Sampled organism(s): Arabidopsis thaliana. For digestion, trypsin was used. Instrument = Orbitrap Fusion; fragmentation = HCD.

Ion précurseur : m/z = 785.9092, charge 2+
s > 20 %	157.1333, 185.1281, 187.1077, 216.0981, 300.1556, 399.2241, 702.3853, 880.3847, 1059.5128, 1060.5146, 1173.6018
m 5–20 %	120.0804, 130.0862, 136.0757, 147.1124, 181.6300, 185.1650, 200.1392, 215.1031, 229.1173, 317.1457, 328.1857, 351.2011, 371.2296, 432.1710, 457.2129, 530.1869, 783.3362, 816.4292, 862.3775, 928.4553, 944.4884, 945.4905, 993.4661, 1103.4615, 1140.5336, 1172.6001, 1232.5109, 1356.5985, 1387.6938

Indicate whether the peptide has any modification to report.
No modification to report.

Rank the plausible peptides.
1) AIDVIDQNPDMLVK	99%

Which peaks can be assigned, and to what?
y1 at 147.1124, y6 at 702.3853, y7 at 816.4292, y8 at 944.4884, y9 at 1059.5128, y10 at 1172.6001, b2 at 185.1281, b3 at 300.1556, b4 at 399.2241, y1-NH3 at 130.0862, a2 at 157.1333, a4 at 371.2296, int(IDV) at 328.1857, int(PDML) at 457.2129, y8 isotope at 945.4905

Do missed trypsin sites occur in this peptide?
No missed cleavages.

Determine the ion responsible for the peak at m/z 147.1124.
The ion y1 gives the peak at m/z 147.1124; it corresponds to the last residue (K), charge 1+.